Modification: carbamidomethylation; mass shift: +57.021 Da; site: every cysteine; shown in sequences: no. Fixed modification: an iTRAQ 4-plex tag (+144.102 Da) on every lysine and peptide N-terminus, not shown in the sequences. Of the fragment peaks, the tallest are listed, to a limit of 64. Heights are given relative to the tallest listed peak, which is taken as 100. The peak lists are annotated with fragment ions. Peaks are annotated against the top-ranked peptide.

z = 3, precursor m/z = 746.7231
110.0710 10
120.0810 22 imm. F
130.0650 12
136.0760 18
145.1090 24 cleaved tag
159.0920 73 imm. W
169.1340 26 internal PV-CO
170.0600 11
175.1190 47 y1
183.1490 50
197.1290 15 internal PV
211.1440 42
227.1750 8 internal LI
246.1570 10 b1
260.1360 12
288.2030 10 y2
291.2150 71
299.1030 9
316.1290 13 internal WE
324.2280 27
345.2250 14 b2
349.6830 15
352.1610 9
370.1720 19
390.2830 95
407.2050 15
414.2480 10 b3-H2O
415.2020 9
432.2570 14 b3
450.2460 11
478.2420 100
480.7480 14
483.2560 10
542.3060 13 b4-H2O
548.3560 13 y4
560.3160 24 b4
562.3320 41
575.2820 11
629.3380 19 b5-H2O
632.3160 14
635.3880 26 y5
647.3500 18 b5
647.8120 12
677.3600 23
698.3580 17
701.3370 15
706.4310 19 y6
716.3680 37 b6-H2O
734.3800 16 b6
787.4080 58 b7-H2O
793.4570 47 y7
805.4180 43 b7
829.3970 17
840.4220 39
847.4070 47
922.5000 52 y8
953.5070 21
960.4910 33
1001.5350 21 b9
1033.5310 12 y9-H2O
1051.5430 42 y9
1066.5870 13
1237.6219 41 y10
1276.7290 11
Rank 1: TVSQSSAPVWEESASFLIR, 99%
Modified residues: only the fixed ones
Monoisotopic mass: 2237.1450 Da
Precursor mass error: +1.1 ppm
Source protein: Extended synaptotagmin-1 (Esyt1, Q3U7R1)

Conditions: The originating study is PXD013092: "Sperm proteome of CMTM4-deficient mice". The origin of the sample is Mus musculus. Digestion: trypsin. The mass spectrometer used for acquisition was Q Exactive.